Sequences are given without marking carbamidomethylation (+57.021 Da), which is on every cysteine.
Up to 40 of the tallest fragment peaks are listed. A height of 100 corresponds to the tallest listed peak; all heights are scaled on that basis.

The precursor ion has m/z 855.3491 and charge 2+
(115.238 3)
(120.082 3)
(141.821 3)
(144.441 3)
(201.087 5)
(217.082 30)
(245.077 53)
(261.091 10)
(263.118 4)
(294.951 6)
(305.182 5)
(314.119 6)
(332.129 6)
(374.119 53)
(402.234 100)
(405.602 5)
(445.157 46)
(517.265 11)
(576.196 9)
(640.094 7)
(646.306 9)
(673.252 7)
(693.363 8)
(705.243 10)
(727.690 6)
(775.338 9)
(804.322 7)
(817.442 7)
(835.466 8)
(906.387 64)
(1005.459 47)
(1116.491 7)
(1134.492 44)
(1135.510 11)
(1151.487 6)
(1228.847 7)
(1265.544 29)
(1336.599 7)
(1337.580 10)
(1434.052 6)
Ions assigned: 305.182 [y3 +SAK], 402.234 [y4 +P], 517.265 [y5 +D], 646.306 [y6 +E], 775.338 [y7 +E], 906.387 [y8 +M], 1005.459 [y9 +V], 1134.492 [y10 +E], 1265.544 [y11 +M], 1336.599 [y12 +A], 245.077 [b2 +DE], 374.119 [b3 +E], 445.157 [b4 +A], 576.196 [b5 +M], 705.243 [b6 +E], 804.322 [b7 +V], 1116.491 [y10-H2O], 217.082 [a2], 201.087 [int EA], 261.091 [int ME], 314.119 [int EAM-H2O], 332.129 [int EAM]
Match: DEEAMEVMEEDPSAK (very high, 99%)
Modified residues: none
Formula: C68H108N16O31S2
Calculated mass: 1708.6808 Da
Mass error: +1.7 ppm
Share of listed intensity explained: 84%
Bond coverage: 11 of 14
Protein match: Dynein axonemal intermediate chain 2 (DNAI2, Q9GZS0)
Position in protein: 136-150
Protein's organism: Homo sapiens
Neutral mass: 1708.684 Da
Order not shown by the fragments: D1-E2, S13-K15

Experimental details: Sampled organism(s): Homo sapiens. Peptide fragmentation: HCD.